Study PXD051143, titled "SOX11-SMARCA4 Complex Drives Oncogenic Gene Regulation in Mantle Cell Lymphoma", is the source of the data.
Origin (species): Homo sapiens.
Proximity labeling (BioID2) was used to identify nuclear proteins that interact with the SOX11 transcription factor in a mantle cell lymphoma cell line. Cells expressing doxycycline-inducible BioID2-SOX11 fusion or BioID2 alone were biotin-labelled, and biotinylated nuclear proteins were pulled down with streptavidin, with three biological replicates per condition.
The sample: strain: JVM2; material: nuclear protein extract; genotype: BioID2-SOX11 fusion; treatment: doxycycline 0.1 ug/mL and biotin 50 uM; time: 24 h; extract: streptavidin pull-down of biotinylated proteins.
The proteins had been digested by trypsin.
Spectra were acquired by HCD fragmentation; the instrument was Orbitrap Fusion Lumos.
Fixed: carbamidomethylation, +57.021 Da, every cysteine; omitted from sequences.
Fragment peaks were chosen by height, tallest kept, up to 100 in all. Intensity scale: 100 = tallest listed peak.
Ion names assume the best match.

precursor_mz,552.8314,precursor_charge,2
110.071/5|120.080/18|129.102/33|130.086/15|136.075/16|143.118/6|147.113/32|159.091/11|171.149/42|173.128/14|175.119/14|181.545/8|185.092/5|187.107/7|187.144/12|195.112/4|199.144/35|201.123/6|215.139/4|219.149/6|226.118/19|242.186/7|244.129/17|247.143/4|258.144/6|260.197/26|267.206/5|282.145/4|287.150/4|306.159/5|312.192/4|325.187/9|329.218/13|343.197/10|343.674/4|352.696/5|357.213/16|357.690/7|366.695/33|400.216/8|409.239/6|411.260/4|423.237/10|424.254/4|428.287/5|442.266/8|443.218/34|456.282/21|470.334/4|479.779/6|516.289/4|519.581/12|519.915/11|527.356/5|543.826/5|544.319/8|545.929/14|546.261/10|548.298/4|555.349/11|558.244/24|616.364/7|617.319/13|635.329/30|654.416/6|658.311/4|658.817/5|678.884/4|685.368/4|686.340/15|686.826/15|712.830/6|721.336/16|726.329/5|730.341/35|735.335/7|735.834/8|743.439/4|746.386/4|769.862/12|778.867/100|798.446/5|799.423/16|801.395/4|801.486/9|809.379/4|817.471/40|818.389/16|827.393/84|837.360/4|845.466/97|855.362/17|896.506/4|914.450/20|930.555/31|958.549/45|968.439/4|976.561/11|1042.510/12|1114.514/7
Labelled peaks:
- 120.08: imm F
- 129.10: y(1)-18
- 130.09: y(1)-17
- 147.11: y(1)
- 242.19: y(2)-18
- 260.20: y(2)
- 282.15: internal-PSP
- 287.15: b(2)-17
- 357.69: b(6)-18(2+)
- 366.70: b(6)(2+)
- 411.26: internal-SPIL
- 423.24: b(7)(2+)
- 470.33: y(4)
- 479.78: b(8)(2+)
- 543.83: precursor-18(2+)
- 544.32: precursor-17(2+)
- 548.30: b(4)
- 617.32: b(5)-18
- 635.33: b(5)
- 654.42: y(6)
- 801.49: y(7)
- 817.47: a(7)
- 845.47: b(7)
- 930.56: a(8)
- 958.55: b(8)
First choice: FRFPSPILK
Confidence in the match: 99%
Modified residues: none; Molecular formula: C55H85N13O11; Theoretical neutral mass: 1103.6492 Da; Precursor mass error: -0.8 ppm; Intensity explained: 34%
Probably co-isolated: VVVSGLPPSGSWQDLKDHMR/4 at m/z 552.79, with y(1) 175.12, b(2) 199.14, y(2) 306.16, b(5) 442.27, y(3) 443.22, b(6) 555.35, y(4) 558.24, y(5) 686.34, y(6) 799.42, y(7) 914.45, y(8) 1042.51